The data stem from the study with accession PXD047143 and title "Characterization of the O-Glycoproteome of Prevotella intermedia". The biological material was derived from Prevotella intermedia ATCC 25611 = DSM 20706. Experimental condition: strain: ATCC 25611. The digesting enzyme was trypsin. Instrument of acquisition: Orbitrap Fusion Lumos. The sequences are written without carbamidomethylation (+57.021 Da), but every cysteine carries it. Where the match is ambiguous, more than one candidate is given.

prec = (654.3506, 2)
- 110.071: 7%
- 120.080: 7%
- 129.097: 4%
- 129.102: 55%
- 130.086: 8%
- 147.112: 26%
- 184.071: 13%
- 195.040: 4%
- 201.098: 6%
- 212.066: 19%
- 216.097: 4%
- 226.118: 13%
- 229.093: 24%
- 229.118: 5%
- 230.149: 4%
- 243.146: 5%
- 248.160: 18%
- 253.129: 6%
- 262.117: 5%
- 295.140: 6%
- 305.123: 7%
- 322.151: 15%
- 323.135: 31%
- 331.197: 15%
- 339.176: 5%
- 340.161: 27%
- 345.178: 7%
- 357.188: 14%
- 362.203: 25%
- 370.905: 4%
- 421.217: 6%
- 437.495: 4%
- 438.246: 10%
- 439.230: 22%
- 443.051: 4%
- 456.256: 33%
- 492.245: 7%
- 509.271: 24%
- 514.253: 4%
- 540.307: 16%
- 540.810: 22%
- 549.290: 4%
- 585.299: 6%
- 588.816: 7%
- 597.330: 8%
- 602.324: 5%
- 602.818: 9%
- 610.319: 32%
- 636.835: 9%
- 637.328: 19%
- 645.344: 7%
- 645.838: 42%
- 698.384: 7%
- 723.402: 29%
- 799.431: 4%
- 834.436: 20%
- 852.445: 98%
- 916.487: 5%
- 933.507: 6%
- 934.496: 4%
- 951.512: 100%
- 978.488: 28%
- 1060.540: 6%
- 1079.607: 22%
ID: NNKVELTFNTK - secure, 99%
Modified residues: none | Elemental formula: C57H94N16O19 | Calculated monoisotopic mass: 1306.6881 Da | Mass error: -1.1 ppm | Backbone bonds with an ion: 10 of 10 | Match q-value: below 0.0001 | Organism: Prevotella intermedia | Measured neutral mass: 1306.687 Da | Stretches of unproven order: none
Peak annotations:
120.080  Imm-F
129.102  y1-H2O
130.086  y1-NH3
147.112  y1
201.098  a2
212.066  b2-NH3
216.097  internal-NT
229.093  b2
229.118  internal-VE
230.149  y2-H2O
243.146  internal-NK
248.160  y2
262.117  internal-FN
339.176  b3-H2O
340.161  b3-NH3
345.178  y3-NH3
357.188  b3
362.203  y3
438.246  b4-H2O
439.230  b4-NH3
456.256  b4
492.245  y4-NH3
509.271  y4
540.307  y9^2+
585.299  b5
588.816  y10-NH3^2+
597.330  y10^2+
610.319  y5
645.344  precursor-H2O^2+
645.838  precursor-NH3^2+
698.384  b6
723.402  y6
799.431  b7
834.436  y7-H2O
852.445  y7
933.507  y8-H2O
951.512  y8
1060.540  b9
1079.607  y9